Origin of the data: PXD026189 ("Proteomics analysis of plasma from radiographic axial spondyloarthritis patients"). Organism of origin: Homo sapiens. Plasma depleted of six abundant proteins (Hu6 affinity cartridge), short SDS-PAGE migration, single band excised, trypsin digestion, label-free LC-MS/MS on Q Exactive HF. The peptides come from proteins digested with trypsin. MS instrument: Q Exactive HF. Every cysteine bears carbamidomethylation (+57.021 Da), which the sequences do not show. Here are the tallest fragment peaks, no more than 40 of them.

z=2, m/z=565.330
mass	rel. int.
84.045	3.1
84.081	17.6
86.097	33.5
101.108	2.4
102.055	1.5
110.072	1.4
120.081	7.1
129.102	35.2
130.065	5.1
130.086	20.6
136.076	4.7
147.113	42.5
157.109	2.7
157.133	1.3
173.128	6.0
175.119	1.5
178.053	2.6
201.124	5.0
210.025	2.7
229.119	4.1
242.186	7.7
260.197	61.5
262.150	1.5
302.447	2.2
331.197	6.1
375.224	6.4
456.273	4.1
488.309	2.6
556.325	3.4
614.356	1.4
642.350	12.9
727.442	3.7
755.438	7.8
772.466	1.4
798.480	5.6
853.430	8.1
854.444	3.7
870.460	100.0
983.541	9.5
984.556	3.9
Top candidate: RLWWLDLK
Certainty: confident
Mods: none
Chemical formula: C56H84N14O11
Calculated monoisotopic mass: 1128.6444 Da
Explained intensity: 86%
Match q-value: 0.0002
Protein's organism: Homo sapiens
Precursor neutral mass: 1128.645 Da
Assigned peaks:
* 84.081 = imm. K-NH3
* 86.097 = imm. L/I
* 101.108 = imm. K
* 129.102 = y1-H2O
* 130.086 = y1-NH3
* 147.113 = y1
* 201.124 = internal LD-CO
* 229.119 = internal LD
* 242.186 = y2-H2O
* 260.197 = y2
* 375.224 = y3
* 456.273 = b3
* 488.309 = y4
* 556.325 = parent-H2O++
* 614.356 = a4
* 642.350 = b4
* 727.442 = a5
* 755.438 = b5
* 853.430 = b6-NH3
* 870.460 = b6
* 983.541 = b7